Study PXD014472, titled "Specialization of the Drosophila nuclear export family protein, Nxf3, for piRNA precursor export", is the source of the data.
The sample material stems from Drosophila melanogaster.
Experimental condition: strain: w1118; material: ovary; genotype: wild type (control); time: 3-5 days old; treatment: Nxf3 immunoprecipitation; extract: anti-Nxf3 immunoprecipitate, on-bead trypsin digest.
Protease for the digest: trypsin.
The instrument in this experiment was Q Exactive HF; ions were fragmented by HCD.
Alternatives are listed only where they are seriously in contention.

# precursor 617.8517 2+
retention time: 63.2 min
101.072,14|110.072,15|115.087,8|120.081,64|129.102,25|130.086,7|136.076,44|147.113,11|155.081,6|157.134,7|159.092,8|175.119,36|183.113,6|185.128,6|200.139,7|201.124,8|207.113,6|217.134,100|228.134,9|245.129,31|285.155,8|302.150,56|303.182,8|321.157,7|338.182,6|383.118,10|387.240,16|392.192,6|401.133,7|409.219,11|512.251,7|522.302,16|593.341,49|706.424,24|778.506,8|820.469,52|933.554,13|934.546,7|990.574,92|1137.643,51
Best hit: PFGLNIALAYR, probability 0.99
Modifications: none | Mass error: +1.5 ppm | Intensity explained: 81% | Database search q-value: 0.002 | Source protein: Translocon-associated protein subunit alpha (l(1)G0320, Q9W335) | Position in protein: 160-170 | Organism: Drosophila melanogaster | Observed mass: 1233.689 Da
Assignments:
101.072,14 [n/a]|110.072,15 [n/a]|115.087,8 [n/a]|120.081,64 [immonium F]|129.102,25 [n/a]|130.086,7 [n/a]|136.076,44 [immonium Y]|147.113,11 [n/a]|155.081,6 [n/a]|157.134,7 [int. IA-CO]|159.092,8 [n/a]|175.119,36 [y(1)]|183.113,6 [n/a]|185.128,6 [int. IA]|200.139,7 [int. LN-CO]|201.124,8 [n/a]|207.113,6 [n/a]|217.134,100 [a(2)]|228.134,9 [int. LN]|245.129,31 [b(2)]|285.155,8 [int. GLN]|302.150,56 [b(3)]|303.182,8 [n/a]|321.157,7 [y(2)-NH3]|338.182,6 [y(2)]|383.118,10 [n/a]|387.240,16 [n/a]|392.192,6 [y(3)-NH3]|401.133,7 [n/a]|409.219,11 [y(3)]|512.251,7 [b(5)-NH3]|522.302,16 [y(4)]|593.341,49 [y(5)]|706.424,24 [y(6)]|778.506,8 [n/a]|820.469,52 [y(7)]|933.554,13 [y(8)]|934.546,7 [n/a]|990.574,92 [y(9)]|1137.643,51 [y(10)]